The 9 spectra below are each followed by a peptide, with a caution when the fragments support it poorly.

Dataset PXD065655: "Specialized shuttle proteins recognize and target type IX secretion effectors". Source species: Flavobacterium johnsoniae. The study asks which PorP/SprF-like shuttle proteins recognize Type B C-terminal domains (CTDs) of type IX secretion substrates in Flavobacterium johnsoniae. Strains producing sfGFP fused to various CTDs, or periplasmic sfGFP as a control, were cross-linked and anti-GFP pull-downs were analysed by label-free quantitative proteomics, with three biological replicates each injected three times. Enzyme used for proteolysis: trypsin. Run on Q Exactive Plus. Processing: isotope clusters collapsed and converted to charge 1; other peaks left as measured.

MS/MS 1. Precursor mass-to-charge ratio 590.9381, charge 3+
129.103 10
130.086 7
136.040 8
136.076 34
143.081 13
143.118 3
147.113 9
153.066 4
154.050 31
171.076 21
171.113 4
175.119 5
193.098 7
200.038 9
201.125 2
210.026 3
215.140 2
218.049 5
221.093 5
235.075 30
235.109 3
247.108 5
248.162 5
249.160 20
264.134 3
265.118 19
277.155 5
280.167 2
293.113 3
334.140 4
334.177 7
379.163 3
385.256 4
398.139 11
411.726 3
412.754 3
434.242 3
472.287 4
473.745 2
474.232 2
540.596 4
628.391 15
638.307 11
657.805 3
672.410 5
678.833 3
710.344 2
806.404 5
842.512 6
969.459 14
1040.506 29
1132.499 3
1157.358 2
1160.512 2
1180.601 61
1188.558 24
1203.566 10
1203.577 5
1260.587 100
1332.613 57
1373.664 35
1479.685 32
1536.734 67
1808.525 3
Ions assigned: y1 = 147.113; y2 = 248.162; y6 = 806.404; y7 = 969.459; y8 = 1040.506; y9 = 1203.566; y10 = 1260.587; y11 = 1373.664; y12 = 1536.734; b2 = 235.075; b3 = 398.139; y1-H2O = 129.103; y1-NH3 = 130.086; b2-CH4SO = 171.076; b3-CH4SO = 334.140; IG-CO internal = 143.118; IG internal = 171.113; GY-CO internal = 193.098; GY internal = 221.093; YA internal = 235.109; YI-CO internal = 249.160; YI internal = 277.155; YIG internal = 334.177; immonium Y = 136.076
Ranking:
#1 SM[Oxidation]YIGYAYD[Carbamidomethyl]RETTK	40%
#2 SM[Oxidation]YIGYAYDRE[Carbamidomethyl]TTK	30%
The doubt is over which residue is modified.

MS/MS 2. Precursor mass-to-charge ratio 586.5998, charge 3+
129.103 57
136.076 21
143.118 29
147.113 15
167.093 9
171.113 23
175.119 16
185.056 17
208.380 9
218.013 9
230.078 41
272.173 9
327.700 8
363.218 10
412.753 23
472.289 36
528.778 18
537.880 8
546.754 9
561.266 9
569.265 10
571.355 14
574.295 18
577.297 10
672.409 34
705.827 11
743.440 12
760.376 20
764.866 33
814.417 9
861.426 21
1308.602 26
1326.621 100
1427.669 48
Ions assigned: y1 = 175.119; y5 = 574.295; y6 = 760.376; y7 = 861.426; y11 = 1326.621; y12 = 1427.669; y13^2 = 764.866; b2 = 230.078; y11-H2O = 1308.602; y12-NH3^2 = 705.827
Ranking:
#1 DNTTGVDH[Carbamidomethyl]TWNGVER	40%
#2 DNTTGVD[Carbamidomethyl]HTWNGVER	30%
The doubt is over which residue is modified.

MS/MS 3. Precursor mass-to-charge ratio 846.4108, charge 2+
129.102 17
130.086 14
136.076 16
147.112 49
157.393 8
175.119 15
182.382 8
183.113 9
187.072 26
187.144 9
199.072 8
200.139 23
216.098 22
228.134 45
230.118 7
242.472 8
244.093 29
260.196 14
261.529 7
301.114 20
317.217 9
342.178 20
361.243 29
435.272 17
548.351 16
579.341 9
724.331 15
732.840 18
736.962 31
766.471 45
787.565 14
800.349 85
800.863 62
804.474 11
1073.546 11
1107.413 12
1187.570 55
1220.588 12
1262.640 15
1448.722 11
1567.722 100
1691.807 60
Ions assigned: y1 = 175.119; y3 = 435.272; y4 = 548.351; y9 = 1073.546; y10 = 1187.570; y12^2 = 732.840; b2 = 228.134; b3 = 342.178; y12-NH3^2 = 724.331; a2 = 200.139; p = 1691.807; immonium Y = 136.076
Ranking:
#1 LNNYNS[Formyl]GSHEIFLR	45%
#2 LNNYNSGS[Formyl]HEIFLR	45%
The doubt is over which residue is modified.

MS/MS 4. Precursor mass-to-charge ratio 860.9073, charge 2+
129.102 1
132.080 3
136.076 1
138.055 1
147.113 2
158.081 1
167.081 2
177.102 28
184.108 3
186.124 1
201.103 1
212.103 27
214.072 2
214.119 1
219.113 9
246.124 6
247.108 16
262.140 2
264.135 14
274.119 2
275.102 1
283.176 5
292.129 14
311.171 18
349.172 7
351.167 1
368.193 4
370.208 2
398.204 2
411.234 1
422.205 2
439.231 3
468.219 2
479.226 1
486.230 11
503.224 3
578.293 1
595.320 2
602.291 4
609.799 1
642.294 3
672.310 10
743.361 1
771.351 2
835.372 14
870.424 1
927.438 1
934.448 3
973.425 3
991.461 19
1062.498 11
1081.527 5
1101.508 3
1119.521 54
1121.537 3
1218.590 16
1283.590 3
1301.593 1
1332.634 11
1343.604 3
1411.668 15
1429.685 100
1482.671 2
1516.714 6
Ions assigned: y1 = 147.113; y2 = 262.140; y3 = 349.172; y4 = 486.230; y5 = 672.310; y6 = 835.372; y7 = 934.448; y8 = 991.461; y9 = 1062.498; y10 = 1119.521; y11 = 1218.590; y11^2 = 609.799; y12 = 1332.634; y13 = 1429.685; y14 = 1516.714; b2 = 292.129; b4 = 503.224; b5 = 602.291; y1-H2O = 129.102; y4-H2O = 468.219; y10-H2O = 1101.508; y13-H2O = 1411.668; b2-H2O = 274.119; b6-NH3 = 642.294; a1 = 177.102; a2 = 264.135; PN-CO internal = 184.108; NV-CO internal = 186.124; PN internal = 212.103; NV internal = 214.119; PNV internal = 311.171; PNVG internal = 368.193; SPNV internal = 398.204; PNVGA internal = 439.231; immonium Y = 136.076
Ranking:
#1 [Carbamidomethyl]-FSPNVGAGVYWHSDK	85%
Precursor error: -0.3 ppm

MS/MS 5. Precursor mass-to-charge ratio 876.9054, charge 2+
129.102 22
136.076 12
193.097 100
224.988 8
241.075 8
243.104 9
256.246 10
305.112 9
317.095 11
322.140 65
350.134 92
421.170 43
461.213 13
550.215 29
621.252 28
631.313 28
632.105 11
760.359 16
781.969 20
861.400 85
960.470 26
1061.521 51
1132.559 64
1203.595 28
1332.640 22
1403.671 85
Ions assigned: y4 = 461.213; y6 = 631.313; y7 = 760.359; y8 = 861.400; y9 = 960.470; y10 = 1061.521; y11 = 1132.559; y12 = 1203.595; y13 = 1332.640; y14 = 1403.671; b2 = 350.134; b3 = 421.170; b4 = 550.215; b5 = 621.252; a1 = 193.097; a2 = 322.140; immonium Y = 136.076
Ranking:
#1 [Carbamidomethyl]-YEAEAATVTEAVNGDR	45%
#2 YE[Carbamidomethyl]AEAATVTEAVNGDR	25%
The doubt is over which residue is modified.

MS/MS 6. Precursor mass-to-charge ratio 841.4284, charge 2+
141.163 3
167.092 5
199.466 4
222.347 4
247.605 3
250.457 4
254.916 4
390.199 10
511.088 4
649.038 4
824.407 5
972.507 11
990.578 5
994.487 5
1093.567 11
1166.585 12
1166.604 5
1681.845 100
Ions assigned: y3 = 390.199; y9 = 972.507; y10 = 1166.585; b9 = 994.487; b10 = 1093.567; p = 1681.845
Ranking:
#1 LSSDLH[Carbamidomethyl]NAVVAQNEK	40%

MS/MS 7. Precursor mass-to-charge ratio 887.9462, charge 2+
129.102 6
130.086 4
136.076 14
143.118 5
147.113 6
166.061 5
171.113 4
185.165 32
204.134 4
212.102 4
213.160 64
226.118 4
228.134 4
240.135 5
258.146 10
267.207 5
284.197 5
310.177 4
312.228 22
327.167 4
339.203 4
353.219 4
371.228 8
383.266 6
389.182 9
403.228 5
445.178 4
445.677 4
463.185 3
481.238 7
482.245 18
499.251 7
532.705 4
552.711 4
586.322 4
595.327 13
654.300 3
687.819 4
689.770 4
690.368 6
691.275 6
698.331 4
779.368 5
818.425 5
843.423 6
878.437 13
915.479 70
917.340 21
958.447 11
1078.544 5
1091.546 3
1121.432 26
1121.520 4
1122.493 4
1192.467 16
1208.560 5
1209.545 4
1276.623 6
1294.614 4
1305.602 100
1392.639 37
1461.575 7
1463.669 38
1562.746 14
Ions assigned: y1 = 147.113; y2 = 310.177; y4 = 586.322; y6 = 843.423; y7 = 958.447; y8 = 1121.520; y9 = 1208.560; y10 = 1305.602; y11 = 1392.639; y12 = 1463.669; y13 = 1562.746; b2 = 213.160; b3 = 312.228; b4 = 383.266; y1-H2O = 129.102; y1-NH3 = 130.086; y11-H2O^2 = 687.819; a2 = 185.165; VA-CO internal = 143.118; VA internal = 171.113; VAS-H2O internal = 240.135; VAS internal = 258.146; LVA internal = 284.197; LVAS internal = 371.228; PSYD internal = 463.185; immonium Y = 136.076
Ranking:
#1 VLVASPSYDE[Carbamidomethyl]AYLYK	70%

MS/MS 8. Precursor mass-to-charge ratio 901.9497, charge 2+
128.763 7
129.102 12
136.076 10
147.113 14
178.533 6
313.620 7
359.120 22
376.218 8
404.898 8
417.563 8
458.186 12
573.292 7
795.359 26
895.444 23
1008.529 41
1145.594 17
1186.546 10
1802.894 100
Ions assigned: y1 = 147.113; y4 = 376.218; y9 = 895.444; y10 = 1008.529; y11 = 1145.594; y11^2 = 573.292; b3 = 359.120; b4 = 458.186; b7 = 795.359; b10 = 1186.546; y1-H2O = 129.102; p = 1802.894; immonium Y = 136.076
Ranking:
#1 [Formyl]-NSEVSLHIYDVAAGTAK	80%
#2 NS[Formyl]EVSLHIYDVAAGTAK	10%
The doubt is over which residue is modified.
Organism: Flavobacterium johnsoniae

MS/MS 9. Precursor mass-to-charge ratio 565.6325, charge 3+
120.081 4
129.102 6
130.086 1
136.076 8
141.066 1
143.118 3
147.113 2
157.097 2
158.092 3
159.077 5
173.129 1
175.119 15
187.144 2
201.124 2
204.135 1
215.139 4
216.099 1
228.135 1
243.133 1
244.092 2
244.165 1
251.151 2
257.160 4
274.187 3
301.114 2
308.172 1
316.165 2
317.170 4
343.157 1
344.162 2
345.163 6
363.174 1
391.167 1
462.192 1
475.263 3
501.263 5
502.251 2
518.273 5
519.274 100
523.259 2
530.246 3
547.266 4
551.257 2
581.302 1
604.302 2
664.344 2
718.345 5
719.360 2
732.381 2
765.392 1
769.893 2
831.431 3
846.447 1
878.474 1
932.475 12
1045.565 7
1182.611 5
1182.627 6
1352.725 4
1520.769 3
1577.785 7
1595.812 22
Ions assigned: y1 = 175.119; y2 = 274.187; y4 = 475.263; y5 = 604.302; y6 = 718.345; y7 = 831.431; y8 = 932.475; y9 = 1045.565; y10 = 1182.627; y12 = 1352.725; y13^2 = 769.893; y14 = 1595.812; b2 = 157.097; b3 = 343.157; b14 = 1520.769; y1-NH3 = 158.092; y2-NH3 = 257.160; y14-H2O = 1577.785; b8-H2O = 846.447; a2 = 129.102; GE[Carbamidomethyl]G internal = 301.114; GIH internal = 308.172
Ranking:
#1 VGE[Carbamidomethyl]GIHLTLNENSVR	40%
#2 [Carbamidomethyl]-VGEGIHLTLNENSVR	30%
The doubt is over which residue is modified.